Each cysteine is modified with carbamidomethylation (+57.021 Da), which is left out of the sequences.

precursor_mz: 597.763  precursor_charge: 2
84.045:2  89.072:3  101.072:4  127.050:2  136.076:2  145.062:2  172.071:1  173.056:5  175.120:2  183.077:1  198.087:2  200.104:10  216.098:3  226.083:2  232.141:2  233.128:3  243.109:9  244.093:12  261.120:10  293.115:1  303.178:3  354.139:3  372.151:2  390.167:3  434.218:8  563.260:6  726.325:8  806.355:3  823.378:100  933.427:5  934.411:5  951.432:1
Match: GDAQPYEMAGR
ID confidence: confident
Other candidates: none in contention
PTMs: none
Chemical formula: C49H75N15O18S
Calculated monoisotopic mass: 1193.5135 Da
Explained intensity: 87%
Cleavages seen: 9 of 10
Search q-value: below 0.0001
Order not shown by the fragments: G1-D2
Explained peaks: 175.120 (y1 +R); 232.141 (y2 +G); 303.178 (y3 +A); 434.218 (y4 +M); 563.260 (y5 +E); 726.325 (y6 +Y); 823.378 (y7 +P); 951.432 (y8 +Q); 173.056 (b2 +GD); 244.093 (b3 +A); 372.151 (b4 +Q); 806.355 (y7-NH3); 933.427 (y8-H2O); 934.411 (y8-NH3); 226.083 (b3-H2O); 354.139 (b4-H2O); 145.062 (a2); 216.098 (a3); 200.104 (int. AQ); 293.115 (int. YE); 390.167 (int. PYE); 84.045 (immonium E-H2O); 101.072 (immonium Q); 136.076 (immonium Y)

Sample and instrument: Sample: Verticillium dahliae JR2. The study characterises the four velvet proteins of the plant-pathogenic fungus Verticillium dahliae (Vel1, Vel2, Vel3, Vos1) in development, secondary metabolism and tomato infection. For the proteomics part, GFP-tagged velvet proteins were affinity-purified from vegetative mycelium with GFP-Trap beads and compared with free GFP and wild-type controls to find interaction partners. Sample details: strain: JR2; material: mycelium; medium: potato dextrose medium; time: 72 h growth; extract: GFP-Trap affinity pull-down. Proteins were digested with trypsin. Run on Q Exactive HF. Where isotope peaks gave a fragment's charge, it was converted to its singly charged m/z.